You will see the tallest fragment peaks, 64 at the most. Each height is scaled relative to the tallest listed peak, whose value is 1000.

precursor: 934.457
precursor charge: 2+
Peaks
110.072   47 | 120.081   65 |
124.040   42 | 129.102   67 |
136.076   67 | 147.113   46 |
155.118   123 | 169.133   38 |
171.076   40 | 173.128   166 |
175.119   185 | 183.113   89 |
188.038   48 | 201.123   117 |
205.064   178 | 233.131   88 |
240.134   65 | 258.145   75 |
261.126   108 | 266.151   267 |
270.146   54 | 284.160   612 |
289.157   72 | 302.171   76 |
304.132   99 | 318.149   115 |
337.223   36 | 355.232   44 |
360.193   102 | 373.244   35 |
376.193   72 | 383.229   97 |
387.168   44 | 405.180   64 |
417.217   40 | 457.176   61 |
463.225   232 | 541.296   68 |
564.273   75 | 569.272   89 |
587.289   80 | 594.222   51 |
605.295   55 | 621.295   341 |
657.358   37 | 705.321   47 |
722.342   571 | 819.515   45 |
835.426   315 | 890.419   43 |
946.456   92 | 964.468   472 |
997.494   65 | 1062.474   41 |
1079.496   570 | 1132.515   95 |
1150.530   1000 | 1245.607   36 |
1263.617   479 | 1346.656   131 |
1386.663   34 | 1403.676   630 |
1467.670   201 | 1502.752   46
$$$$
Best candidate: LSTVGM(ox)IADEITGTSSNR, 99%
Calculated monoisotopic mass: 1866.8993 Da
Intensity explained: 82%
Bond coverage: 14 of 17
Precursor neutral mass: 1866.899 Da
Residues the ladder does not order: L1-S2, G5-M6, S16-N17
Assigned peaks: {"173.128": "a2", "175.119": "y1", "183.113": "b2-H2O", "201.123": "b2", "205.064": "int GM(ox)", "233.131": "int M(ox)I-CO", "240.134": "int TVG-H2O", "258.145": "int TVG", "261.126": "int M(ox)I", "284.160": "b3-H2O", "302.171": "b3", "304.132": "int VGM(ox)", "318.149": "int GM(ox)I", "376.193": "y3", "383.229": "b4-H2O", "405.180": "int TVGM(ox)", "417.217": "int VGM(ox)I", "463.225": "y4", "541.296": "b6-CH4SO", "564.273": "y5", "587.289": "b6-H2O", "605.295": "b6", "621.295": "y6", "705.321": "y7-NH3", "722.342": "y7", "835.426": "y8", "946.456": "y9-H2O", "964.468": "y9", "1062.474": "y10-NH3", "1079.496": "y10", "1132.515": "y11-H2O", "1150.530": "y11", "1245.607": "y12-H2O", "1263.617": "y12", "1346.656": "y13-CH4SO", "1403.676": "y14-CH4SO", "1467.670": "y14", "1502.752": "y15-CH4SO"}

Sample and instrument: The study's record names Spodoptera frugiperda and Trichoplusia ni. Digestion enzyme: trypsin. Note that fragments of known charge are reported as if singly charged.